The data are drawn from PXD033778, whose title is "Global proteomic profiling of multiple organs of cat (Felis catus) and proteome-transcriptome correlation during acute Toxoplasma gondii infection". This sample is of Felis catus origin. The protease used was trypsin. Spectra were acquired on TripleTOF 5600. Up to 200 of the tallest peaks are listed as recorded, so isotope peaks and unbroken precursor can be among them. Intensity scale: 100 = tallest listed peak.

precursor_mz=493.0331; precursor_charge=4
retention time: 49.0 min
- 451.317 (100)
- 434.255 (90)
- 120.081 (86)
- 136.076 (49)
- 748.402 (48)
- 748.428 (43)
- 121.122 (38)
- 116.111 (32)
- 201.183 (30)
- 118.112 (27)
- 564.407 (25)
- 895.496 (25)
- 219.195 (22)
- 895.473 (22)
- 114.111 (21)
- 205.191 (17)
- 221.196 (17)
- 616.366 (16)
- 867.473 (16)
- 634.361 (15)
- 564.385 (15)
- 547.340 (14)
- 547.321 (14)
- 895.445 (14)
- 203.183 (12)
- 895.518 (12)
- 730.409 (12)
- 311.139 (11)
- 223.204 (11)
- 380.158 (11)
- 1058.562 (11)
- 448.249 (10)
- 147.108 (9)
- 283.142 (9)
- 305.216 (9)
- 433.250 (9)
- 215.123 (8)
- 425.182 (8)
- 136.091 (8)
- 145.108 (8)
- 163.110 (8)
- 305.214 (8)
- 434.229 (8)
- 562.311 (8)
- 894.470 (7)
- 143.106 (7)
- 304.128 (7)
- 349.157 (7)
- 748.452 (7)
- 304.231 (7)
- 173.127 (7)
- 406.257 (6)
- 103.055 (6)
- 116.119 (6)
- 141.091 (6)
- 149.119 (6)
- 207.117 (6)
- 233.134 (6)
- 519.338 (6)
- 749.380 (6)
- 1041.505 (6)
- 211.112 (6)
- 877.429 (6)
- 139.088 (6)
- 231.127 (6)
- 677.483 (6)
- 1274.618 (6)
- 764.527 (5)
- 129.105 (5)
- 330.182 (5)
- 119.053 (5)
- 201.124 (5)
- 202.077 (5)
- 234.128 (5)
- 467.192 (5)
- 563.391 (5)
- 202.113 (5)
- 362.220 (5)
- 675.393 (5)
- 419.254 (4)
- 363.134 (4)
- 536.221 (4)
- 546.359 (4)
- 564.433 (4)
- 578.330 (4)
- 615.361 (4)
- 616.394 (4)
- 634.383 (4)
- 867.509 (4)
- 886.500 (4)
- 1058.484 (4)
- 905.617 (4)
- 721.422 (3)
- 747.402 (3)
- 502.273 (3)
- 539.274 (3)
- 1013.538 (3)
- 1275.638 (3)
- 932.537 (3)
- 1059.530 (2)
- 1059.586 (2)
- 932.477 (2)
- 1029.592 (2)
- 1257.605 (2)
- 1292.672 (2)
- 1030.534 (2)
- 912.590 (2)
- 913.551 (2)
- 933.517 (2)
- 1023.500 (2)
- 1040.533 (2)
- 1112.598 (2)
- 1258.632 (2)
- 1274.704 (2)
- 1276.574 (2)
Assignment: (itraq8)-ELSNFYFSIIK(itraq8) (99%)
Chemical formula: C80[13C]14H145N19[15N]2O24 | Monoisotopic mass: 1968.1182 Da | Precursor mass error: -7.5 ppm | Explained intensity: 48% | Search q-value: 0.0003 | Observed mass: 1968.103 Da | Order taken from the database: none
Interpreted peaks:
- tag reporter, 114.111
- tag reporter, 116.111
- tag reporter, 116.119
- tag reporter, 118.112
- tag reporter, 121.122
- imm Y, 136.076
- int(LS-28), 173.127
- int(LS), 201.124
- int(FY-28), 283.142
- tag ion, 305.214
- int(FY), 311.139
- a1, 406.257
- int(NFY), 425.182
- b1, 434.255
- y1, 451.317
- a2, 519.338
- b2, 547.340
- y2, 564.407
- b3-18, 616.366
- b3, 634.361
- y3, 677.483
- b4-18, 730.409
- b4, 748.402
- y4, 764.527
- b5, 895.473
- b6-18, 1040.533
- b6-17, 1041.505
- b6, 1058.562
- b8-18, 1274.618
- b8-17, 1275.638
- b8, 1292.672